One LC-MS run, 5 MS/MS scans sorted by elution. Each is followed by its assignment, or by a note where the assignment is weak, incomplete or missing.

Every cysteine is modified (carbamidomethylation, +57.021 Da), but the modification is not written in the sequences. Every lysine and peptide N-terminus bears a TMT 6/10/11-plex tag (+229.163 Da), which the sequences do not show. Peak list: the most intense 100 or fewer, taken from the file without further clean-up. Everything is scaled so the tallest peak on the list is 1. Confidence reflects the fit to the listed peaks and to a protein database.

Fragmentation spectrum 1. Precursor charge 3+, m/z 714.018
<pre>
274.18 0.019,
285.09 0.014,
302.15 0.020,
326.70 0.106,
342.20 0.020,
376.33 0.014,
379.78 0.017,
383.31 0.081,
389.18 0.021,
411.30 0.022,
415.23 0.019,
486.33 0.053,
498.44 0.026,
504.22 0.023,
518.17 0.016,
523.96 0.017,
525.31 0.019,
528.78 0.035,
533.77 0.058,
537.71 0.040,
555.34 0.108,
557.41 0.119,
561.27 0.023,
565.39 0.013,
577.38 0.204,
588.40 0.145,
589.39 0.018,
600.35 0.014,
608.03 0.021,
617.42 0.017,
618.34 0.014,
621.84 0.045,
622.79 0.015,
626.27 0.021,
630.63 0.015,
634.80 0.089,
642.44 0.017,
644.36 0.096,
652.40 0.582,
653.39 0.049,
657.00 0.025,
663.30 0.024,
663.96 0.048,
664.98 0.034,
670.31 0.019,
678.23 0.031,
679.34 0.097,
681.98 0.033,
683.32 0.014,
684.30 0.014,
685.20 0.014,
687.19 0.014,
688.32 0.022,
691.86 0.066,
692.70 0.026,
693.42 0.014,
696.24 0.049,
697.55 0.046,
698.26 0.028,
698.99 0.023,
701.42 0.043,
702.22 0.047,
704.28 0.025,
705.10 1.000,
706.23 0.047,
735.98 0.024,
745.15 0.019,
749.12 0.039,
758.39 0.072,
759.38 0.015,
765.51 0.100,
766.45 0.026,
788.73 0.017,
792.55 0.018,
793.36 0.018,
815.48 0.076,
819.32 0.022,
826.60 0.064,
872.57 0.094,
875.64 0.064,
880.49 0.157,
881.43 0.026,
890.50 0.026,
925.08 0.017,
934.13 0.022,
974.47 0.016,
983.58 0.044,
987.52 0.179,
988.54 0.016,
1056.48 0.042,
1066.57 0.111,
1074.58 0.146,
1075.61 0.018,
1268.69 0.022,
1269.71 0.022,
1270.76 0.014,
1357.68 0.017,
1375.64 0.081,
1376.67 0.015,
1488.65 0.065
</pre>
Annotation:
| m/z | ion |
|---|---|
| 411.30 | y3 |
| 498.44 | y4 |
| 555.34 | y5 |
| 652.40 | y6 |
| 326.70 | y6²⁺ |
| 765.51 | y7 |
| 383.31 | y7²⁺ |
| 880.49 | y8 |
| 1066.57 | y9 |
| 533.77 | y9²⁺ |
| 577.38 | y10²⁺ |
| 1268.69 | y11 |
| 634.80 | y11²⁺ |
| 663.30 | y12²⁺ |
| 691.86 | y13²⁺ |
| 749.12 | y15²⁺ |
| 486.33 | b4 |
| 557.41 | b5 |
| 644.36 | b6 |
| 701.42 | b7 |
| 758.39 | b8 |
| 815.48 | b9 |
| 872.57 | b10 |
| 987.52 | b11 |
| 1074.58 | b12 |
| 1375.64 | b14 |
| 688.32 | b14²⁺ |
| 1488.65 | b15 |
| 934.13 | b19²⁺ |
| 983.58 | b20²⁺ |
| 621.84 | b13-H2O²⁺ |
| 679.34 | b14-H2O²⁺ |
| 735.98 | b15-H2O²⁺ |
| 653.39 | y6 isotope |
| 759.38 | b8 isotope |
| 766.45 | y7 isotope |
| 881.43 | y8 isotope |
| 988.54 | b11 isotope |
| 1075.61 | b12 isotope |
| 1269.71 | y11 isotope |
| 1376.67 | b14 isotope |
Peptide call: AGGAASGGGGN[Deamidated]SWDLPGSHVR - almost certain
Molecular formula: C87[13C]4H139N28[15N]O31

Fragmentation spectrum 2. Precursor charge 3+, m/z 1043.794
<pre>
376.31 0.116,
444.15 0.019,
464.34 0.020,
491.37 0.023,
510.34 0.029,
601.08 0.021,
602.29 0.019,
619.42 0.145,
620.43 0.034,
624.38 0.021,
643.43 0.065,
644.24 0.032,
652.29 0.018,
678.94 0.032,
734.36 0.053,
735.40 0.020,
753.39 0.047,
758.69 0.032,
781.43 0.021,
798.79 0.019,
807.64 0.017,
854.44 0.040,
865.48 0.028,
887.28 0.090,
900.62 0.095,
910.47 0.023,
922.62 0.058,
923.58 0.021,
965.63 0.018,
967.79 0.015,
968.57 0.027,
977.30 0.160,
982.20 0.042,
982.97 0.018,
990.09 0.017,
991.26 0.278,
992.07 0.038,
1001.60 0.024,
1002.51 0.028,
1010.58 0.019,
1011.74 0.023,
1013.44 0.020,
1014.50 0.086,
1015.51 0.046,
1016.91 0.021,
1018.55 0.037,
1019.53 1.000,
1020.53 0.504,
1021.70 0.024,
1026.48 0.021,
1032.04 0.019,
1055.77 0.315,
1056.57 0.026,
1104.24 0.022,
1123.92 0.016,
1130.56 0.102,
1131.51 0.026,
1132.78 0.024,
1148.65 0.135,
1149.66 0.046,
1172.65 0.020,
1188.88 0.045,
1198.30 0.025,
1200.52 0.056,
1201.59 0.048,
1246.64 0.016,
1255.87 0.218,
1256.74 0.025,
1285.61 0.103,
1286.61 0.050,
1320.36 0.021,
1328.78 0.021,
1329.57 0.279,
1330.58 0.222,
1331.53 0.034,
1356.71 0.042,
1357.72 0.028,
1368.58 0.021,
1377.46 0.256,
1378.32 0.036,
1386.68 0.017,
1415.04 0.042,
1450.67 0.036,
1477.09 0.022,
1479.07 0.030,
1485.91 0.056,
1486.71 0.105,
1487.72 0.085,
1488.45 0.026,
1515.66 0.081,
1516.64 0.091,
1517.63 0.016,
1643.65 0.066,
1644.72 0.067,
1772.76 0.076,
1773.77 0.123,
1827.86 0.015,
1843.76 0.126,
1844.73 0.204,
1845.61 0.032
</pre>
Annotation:
| m/z | ion |
|---|---|
| 376.31 | y1 |
| 491.37 | y2 |
| 619.42 | y3 |
| 865.48 | y5 |
| 1019.53 | y7 |
| 510.34 | y7²⁺ |
| 1148.65 | y8 |
| 1285.61 | y9 |
| 643.43 | y9²⁺ |
| 1356.71 | y10 |
| 678.94 | y10²⁺ |
| 900.62 | y13²⁺ |
| 464.34 | b2 |
| 624.38 | b3 |
| 753.39 | b4 |
| 854.44 | b5 |
| 1014.50 | b6 |
| 1200.52 | b7 |
| 1329.57 | b8 |
| 1515.66 | b9 |
| 1643.65 | b10 |
| 1772.76 | b11 |
| 887.28 | b11²⁺ |
| 1843.76 | b12 |
| 991.26 | b13²⁺ |
| 1055.77 | b14²⁺ |
| 1104.24 | b15²⁺ |
| 1255.87 | b18²⁺ |
| 1377.46 | b20²⁺ |
| 1001.60 | y7-H2O |
| 1002.51 | y7-NH3 |
| 1130.56 | y8-H2O |
| 620.43 | y3 isotope |
| 1015.51 | b6 isotope |
| 1020.53 | y7 isotope |
| 1149.66 | y8 isotope |
| 1201.59 | b7 isotope |
| 1286.61 | y9 isotope |
| 1330.58 | b8 isotope |
| 1357.72 | y10 isotope |
| 1516.64 | b9 isotope |
| 1644.72 | b10 isotope |
Peptide call: AYCETCWEWQEAHEPGMDQDK at M+1 - about even; AYCETCWEWQ[Deamidated]EAHEPGMDQDK - less likely

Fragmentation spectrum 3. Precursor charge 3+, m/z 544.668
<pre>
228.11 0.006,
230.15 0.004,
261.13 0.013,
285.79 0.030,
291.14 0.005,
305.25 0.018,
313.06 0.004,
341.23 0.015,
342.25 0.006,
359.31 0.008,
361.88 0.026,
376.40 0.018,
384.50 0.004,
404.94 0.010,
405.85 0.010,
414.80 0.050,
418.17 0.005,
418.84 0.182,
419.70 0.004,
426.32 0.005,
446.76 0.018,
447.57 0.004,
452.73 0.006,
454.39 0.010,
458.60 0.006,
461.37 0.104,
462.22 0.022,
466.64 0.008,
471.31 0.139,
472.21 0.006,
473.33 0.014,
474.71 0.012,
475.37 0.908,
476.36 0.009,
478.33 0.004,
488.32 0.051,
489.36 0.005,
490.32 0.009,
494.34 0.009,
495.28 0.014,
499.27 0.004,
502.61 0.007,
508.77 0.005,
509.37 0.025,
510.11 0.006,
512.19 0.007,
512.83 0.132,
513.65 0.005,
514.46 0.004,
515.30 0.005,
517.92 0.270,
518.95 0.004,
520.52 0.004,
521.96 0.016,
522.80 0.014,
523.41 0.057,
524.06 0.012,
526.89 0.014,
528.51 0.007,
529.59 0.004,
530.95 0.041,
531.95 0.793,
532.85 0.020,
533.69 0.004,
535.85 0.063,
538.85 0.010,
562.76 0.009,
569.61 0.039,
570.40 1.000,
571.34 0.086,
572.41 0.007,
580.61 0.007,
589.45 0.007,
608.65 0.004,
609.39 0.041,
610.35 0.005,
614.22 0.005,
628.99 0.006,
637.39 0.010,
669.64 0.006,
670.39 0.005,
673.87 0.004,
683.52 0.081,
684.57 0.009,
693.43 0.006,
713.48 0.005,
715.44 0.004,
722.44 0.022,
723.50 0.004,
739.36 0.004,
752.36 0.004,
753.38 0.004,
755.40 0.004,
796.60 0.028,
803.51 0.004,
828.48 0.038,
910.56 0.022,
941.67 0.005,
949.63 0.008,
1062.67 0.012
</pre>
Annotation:
| m/z | ion |
|---|---|
| 570.40 | y3 |
| 285.79 | y3²⁺ |
| 683.52 | y4 |
| 796.60 | y5 |
| 910.56 | y6 |
| 609.39 | b3 |
| 722.44 | b4 |
| 361.88 | b4²⁺ |
| 418.84 | b5²⁺ |
| 475.37 | b6²⁺ |
| 531.95 | b7²⁺ |
| 571.34 | y3 isotope |
| 610.35 | b3 isotope |
| 684.57 | y4 isotope |
| 723.50 | b4 isotope |
Peptide call: ELHINLIPN[Ammonia-loss]K - more likely than not

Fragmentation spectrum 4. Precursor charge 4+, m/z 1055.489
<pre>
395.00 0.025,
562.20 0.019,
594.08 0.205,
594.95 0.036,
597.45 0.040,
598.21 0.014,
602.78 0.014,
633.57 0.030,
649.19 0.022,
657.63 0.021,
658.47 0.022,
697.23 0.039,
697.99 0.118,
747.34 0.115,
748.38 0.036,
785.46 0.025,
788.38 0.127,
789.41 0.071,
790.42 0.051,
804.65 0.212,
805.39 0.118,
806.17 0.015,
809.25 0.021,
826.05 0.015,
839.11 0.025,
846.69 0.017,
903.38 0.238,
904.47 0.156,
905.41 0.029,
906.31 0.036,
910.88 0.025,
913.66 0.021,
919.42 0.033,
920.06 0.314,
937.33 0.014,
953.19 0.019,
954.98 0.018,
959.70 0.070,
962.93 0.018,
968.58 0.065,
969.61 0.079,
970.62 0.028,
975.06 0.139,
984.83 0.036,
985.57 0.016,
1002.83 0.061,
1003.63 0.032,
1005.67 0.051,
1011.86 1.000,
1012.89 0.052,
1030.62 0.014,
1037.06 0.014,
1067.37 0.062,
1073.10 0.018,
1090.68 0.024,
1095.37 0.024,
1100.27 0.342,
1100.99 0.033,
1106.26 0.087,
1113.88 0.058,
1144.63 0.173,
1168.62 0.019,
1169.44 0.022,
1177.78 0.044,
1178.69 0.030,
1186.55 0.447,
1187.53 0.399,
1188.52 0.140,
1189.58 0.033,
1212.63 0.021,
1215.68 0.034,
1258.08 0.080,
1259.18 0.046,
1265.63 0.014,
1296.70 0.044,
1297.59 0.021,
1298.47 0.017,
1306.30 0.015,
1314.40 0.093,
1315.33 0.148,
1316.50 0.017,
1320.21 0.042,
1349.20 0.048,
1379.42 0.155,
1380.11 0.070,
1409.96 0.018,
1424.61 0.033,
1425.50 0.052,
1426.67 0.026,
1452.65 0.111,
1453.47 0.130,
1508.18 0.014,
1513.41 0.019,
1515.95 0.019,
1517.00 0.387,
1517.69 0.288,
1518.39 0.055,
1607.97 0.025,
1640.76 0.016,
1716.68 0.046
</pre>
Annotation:
| m/z | ion |
|---|---|
| 788.38 | y7 |
| 903.38 | y8 |
| 1186.55 | y11 |
| 594.08 | y11²⁺ |
| 597.45 | b9²⁺ |
| 747.34 | b12²⁺ |
| 1607.97 | b13 |
| 804.65 | b13²⁺ |
| 1177.78 | b19²⁺ |
| 1452.65 | b23²⁺ |
| 975.06 | b16-H2O²⁺ |
| 1314.40 | b21²⁺ or y12 |
| 789.41 | y7 isotope |
| 904.47 | y8 isotope |
| 1187.53 | y11 isotope |
Peptide call: HLATGHYLAAEVDPDFEEECLEFQPSVDPDQDASR at M+2 - highly likely
Molecular formula: C180[13C]4H271N46[15N]O65S

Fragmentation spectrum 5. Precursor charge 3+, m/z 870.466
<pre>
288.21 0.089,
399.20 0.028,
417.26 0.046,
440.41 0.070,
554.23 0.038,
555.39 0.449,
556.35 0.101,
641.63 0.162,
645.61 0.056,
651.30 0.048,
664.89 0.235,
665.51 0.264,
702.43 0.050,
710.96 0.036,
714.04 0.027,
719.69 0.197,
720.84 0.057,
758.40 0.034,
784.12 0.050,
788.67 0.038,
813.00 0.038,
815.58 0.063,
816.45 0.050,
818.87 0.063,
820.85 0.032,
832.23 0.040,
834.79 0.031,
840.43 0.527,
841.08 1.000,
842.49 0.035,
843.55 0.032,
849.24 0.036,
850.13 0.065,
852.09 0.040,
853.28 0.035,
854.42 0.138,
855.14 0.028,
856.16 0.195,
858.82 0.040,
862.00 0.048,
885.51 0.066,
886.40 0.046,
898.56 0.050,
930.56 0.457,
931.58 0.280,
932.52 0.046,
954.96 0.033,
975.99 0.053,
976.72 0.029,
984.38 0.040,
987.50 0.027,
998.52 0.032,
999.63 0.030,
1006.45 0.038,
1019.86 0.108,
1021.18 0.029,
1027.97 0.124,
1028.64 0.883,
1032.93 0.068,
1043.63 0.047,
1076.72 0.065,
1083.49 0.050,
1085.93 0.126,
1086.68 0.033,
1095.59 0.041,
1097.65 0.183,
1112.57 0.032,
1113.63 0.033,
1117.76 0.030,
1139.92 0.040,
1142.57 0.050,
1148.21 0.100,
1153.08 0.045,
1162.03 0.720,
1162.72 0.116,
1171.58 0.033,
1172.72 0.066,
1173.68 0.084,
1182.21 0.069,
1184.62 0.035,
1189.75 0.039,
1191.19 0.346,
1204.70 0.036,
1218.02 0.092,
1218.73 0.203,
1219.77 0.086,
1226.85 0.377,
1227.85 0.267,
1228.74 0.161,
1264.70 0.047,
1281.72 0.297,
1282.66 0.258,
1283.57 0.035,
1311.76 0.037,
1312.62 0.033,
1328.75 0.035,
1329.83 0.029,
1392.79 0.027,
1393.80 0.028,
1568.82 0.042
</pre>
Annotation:
| m/z | ion |
|---|---|
| 288.21 | y2 |
| 417.26 | y3 |
| 885.51 | y7 |
| 1184.62 | y10 |
| 1281.72 | y11 |
| 641.63 | y11²⁺ |
| 719.69 | y12²⁺ |
| 784.12 | y13²⁺ |
| 840.43 | y14²⁺ |
| 1027.97 | y17²⁺ |
| 1085.93 | y18²⁺ |
| 440.41 | b2 |
| 555.39 | b3 |
| 702.43 | b4 |
| 815.58 | b5 |
| 930.56 | b6 |
| 1043.63 | b7 |
| 1172.72 | b8 |
| 1328.75 | b9 |
| 664.89 | b9²⁺ |
| 1162.03 | b18²⁺ |
| 1218.02 | b19²⁺ |
| 1311.76 | b9-NH3 |
| 854.42 | b13-H2O²⁺ or b13-NH3²⁺ |
| 556.35 | b3 isotope |
| 886.40 | y7 isotope |
| 931.58 | b6 isotope |
| 1282.66 | y11 isotope |
| 1312.62 | b9-NH3 isotope |
| 1329.83 | b9 isotope |
Peptide call: PLDFLDLERPPTTPQNEEIR - almost certain
Molecular formula: C113[13C]4H186N29[15N]O37

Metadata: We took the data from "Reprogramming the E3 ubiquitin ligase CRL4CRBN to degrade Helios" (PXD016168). The biological source of the sample is Homo sapiens. Experimental condition: run type: fraction series; strain: Jurkat; material: cells; health: T-cell acute lymphoblastic leukemia cell line; time: 4 hours; tmt channels: vehicle (DMSO) x3, ALV1 1 µM, ALV2 1 µM; fraction: 8. The enzyme used for digestion was trypsin. The instrument in this experiment was Orbitrap Fusion Lumos; ions were fragmented by CID. MS2 resolution: low (0.5 m/z tolerance).